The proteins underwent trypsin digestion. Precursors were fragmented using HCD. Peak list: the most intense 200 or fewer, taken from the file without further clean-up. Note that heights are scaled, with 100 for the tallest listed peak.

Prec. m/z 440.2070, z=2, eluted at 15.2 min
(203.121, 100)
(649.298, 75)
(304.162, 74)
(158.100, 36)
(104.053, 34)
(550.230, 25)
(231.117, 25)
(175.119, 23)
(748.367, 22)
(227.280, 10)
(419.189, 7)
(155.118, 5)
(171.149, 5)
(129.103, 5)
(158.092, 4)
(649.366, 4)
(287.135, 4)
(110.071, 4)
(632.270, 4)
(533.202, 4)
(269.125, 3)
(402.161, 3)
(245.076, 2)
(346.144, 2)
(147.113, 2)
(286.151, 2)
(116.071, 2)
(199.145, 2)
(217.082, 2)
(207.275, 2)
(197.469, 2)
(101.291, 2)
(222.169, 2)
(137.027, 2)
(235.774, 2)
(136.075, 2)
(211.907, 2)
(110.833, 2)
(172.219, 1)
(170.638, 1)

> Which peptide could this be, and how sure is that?
MVVMDER, probability 0.99

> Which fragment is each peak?
immonium M (104.053) | y1-NH3 (158.092) | int(VV-CO) (171.149) | y1 (175.119) | int(VV) (199.145) | a2 (203.121) | int(DE-CO) (217.082) | b2 (231.117) | int(DE) (245.076) | y2-H2O (286.151) | y2-NH3 (287.135) | y2 (304.162) | int(VMD) (346.144) | y3-NH3 (402.161) | y3 (419.189) | y4-NH3 (533.202) | y4 (550.230) | y5-NH3 (632.270) | y5 (649.298) | y6 (748.367)